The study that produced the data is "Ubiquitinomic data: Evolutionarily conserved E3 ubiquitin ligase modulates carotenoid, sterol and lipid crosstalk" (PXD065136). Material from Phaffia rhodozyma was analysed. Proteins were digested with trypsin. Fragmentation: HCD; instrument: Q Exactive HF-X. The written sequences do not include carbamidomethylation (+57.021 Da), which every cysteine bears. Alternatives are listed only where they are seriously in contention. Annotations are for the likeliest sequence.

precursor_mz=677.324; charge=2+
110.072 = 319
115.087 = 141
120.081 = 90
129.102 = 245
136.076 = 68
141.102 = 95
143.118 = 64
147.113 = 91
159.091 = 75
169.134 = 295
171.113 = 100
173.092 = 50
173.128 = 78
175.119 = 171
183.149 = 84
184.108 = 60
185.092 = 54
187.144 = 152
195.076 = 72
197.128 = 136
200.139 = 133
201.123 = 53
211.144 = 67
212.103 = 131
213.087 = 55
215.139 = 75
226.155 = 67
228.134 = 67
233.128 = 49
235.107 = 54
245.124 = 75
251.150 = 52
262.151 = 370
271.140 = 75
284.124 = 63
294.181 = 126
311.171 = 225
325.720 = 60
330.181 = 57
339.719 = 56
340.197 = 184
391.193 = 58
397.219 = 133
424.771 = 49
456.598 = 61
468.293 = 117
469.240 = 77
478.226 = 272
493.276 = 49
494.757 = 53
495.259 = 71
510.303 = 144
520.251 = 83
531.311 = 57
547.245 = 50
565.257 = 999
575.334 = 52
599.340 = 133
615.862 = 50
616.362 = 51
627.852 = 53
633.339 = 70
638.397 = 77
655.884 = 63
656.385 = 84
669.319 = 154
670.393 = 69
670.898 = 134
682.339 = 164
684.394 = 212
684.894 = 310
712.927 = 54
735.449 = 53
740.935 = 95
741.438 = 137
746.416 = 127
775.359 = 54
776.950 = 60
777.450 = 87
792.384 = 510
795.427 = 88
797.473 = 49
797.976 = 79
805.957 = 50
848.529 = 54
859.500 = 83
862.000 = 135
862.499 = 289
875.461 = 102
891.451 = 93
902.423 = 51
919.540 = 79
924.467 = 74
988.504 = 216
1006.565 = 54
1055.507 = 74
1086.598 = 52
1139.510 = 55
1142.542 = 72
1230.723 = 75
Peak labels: y1 at 147.113, y2 at 294.181, y6 at 682.339, y7 at 795.427, y8 at 924.467, y9 at 1055.507, y10 at 1142.542, b2 at 212.103, y1-18 at 129.102, y3-18 at 391.193, b2-17 at 195.076, a2 at 184.108, a3 at 271.140, Imm-F at 120.081
Candidates:
1. NPSMEISSVDFK | 90%
Mods: none | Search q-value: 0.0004 | Source protein: Ammonium-dependent carbamoyl phosphate synthetase (A0A0F7SR08) | Position in protein: 1607-1618 | Measured neutral mass: 1352.633 Da